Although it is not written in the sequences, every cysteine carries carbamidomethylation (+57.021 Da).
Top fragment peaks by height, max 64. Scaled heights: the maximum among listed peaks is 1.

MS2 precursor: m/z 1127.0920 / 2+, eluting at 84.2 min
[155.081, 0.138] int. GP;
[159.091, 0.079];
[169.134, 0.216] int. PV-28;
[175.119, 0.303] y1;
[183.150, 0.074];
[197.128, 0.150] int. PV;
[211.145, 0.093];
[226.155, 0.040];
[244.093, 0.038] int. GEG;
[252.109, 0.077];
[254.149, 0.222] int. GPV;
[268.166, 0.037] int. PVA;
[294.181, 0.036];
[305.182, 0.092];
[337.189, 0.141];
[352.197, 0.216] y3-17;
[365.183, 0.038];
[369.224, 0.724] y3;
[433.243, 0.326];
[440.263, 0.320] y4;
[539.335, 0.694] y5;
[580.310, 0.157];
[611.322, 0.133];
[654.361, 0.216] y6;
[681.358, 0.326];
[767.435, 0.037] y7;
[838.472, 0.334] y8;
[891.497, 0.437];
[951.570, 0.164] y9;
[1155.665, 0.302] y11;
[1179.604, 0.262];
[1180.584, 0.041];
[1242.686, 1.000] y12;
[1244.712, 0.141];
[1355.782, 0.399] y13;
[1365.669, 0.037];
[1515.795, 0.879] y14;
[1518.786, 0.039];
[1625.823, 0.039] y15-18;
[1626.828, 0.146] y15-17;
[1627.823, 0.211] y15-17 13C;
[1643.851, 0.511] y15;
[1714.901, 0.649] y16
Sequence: VGEGPVAQCISGFIALDVAPPR
Estimated probability: 99%
PTMs: only the fixed ones
Elemental formula: C100H161N27O30S
Calculated mass: 2252.1623 Da
Error: +3.2 ppm
Stretches of unproven order: V1-V6, G12-F13

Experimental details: Material from Arabidopsis thaliana was analysed. Experimental condition: strain: Col-0; material: roots; treatment: naphthyl acetic acid; dose: 5 µM; time: 3 days after treatment (17 days growth); medium: 0.3x Murashige and Skoog, 1% sucrose, liquid; extract: anti-GFP co-immunoprecipitation of crosslinked microsomes. Proteins were subjected to digestion with trypsin. The instrument used was Q Exactive.